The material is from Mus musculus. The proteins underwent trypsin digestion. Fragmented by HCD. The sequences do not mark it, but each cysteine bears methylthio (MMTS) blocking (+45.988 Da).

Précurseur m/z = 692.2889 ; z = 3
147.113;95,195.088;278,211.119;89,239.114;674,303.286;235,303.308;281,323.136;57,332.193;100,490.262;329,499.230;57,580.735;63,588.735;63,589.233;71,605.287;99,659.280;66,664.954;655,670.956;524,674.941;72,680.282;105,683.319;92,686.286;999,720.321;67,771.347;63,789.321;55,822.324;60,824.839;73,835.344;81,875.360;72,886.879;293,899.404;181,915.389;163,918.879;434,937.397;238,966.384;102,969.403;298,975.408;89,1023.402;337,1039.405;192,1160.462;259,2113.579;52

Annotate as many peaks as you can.
mz,ion
147.113,y1
195.088,int. HG
211.119,a2
239.114,b2
323.136,b6(2+)
332.193,y3
490.262,y5
580.735,y11(2+)
605.287,y6
670.956,precursor-CH4SO(3+)
680.282,y13(2+)
686.286,precursor-H2O(3+)
720.321,y7
789.321,y15(2+)
824.839,y16(2+)
835.344,y8
875.360,y17(2+)
886.879,y18-CH4SO(2+)
915.389,b9
918.879,y18(2+)
937.397,y19-CH4SO(2+)
966.384,y9
969.403,y19(2+)
1023.402,y10
1160.462,y11

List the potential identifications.
HTSTAM(ox)AAQHGMDDDGTGQK (prob. 99%)

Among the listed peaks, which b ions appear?
b2, b6 and b9.

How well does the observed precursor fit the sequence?
The computed m/z is 692.2899; the error is therefore -1.5 ppm.